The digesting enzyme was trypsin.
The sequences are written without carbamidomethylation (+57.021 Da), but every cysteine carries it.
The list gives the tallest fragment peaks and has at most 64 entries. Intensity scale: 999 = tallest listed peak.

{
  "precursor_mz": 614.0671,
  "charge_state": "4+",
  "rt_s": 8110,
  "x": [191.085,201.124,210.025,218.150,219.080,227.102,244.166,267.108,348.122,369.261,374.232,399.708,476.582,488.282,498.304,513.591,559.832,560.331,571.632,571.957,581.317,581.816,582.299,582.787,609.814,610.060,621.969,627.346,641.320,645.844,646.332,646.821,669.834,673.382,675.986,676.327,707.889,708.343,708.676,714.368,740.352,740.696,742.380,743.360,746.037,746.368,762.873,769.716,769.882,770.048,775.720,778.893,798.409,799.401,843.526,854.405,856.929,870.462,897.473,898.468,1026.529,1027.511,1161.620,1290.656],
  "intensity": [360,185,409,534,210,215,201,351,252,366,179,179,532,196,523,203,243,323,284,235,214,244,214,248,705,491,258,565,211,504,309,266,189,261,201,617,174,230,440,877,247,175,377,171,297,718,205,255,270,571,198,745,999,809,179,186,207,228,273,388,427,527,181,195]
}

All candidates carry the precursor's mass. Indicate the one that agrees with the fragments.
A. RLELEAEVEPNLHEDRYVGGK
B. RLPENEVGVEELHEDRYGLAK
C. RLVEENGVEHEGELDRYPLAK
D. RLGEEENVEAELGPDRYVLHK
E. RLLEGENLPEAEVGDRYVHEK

C

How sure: confident
Ions assigned: 201.124 = y2-NH3, 218.150 = y2, 267.108 = internal EH, 369.261 = b3, 374.232 = y6(2+), 399.708 = b7(2+), 476.582 = y12(3+), 488.282 = y8(2+), 498.304 = b4, 571.632 = y15(3+), 581.317 = y10(2+), 581.816 = y10(2+) isotope, 582.299 = b10(2+), 609.814 = parent-NH3(4+), 610.060 = parent-NH3(4+) isotope, 627.346 = b5, 645.844 = y11(2+), 646.821 = b11(2+), 675.986 = b17(3+), 708.343 = b18(3+), 708.676 = b18(3+) isotope, 714.368 = y12(2+), 746.037 = b19(3+), 746.368 = b19(3+) isotope, 769.716 = b20(3+), 769.882 = y13-H2O(2+), 770.048 = b20(3+) isotope, 778.893 = y13(2+), 798.409 = b7, 856.929 = y15(2+), 897.473 = b8, 1026.529 = b9, 1161.620 = y10, 1290.656 = y11